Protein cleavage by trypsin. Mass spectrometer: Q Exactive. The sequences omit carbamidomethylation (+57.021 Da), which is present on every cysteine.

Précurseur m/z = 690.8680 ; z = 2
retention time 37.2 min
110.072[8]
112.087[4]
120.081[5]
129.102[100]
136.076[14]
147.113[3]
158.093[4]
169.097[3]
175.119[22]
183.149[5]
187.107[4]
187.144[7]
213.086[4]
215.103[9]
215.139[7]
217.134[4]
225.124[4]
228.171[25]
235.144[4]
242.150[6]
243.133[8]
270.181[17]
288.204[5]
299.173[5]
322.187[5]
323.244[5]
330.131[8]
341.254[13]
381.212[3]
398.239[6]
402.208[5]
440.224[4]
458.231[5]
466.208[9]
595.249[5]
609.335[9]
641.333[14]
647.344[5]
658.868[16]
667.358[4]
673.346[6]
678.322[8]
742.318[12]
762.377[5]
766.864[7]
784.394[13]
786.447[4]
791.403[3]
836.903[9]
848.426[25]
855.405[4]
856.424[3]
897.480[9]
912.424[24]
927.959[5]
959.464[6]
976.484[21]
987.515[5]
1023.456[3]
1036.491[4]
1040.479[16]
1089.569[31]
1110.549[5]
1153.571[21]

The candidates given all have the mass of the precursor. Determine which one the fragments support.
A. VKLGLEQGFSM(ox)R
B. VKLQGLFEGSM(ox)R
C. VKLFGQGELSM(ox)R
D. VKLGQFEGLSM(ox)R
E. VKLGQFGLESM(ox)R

B

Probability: 0.99
Fragment assignments:
112.087	immonium R-NH3
120.081	immonium F
158.093	y1-NH3+
175.119	y1+
228.171	b2+
299.173	int. LQG
323.244	b3-H2O+
341.254	b3+
402.208	y4-CH4SO+
466.208	y4+
595.249	y5+
609.335	y11-CH4SO++
641.333	y11++
658.868	precursor-CH4SO++
678.322	y6-CH4SO+
742.318	y6+
791.403	y7-CH4SO+
848.426	y8-CH4SO+
855.405	y7+
912.424	y8+
976.484	y9-CH4SO+
1023.456	y9-NH3+
1040.479	y9+
1089.569	y10-CH4SO+
1153.571	y10+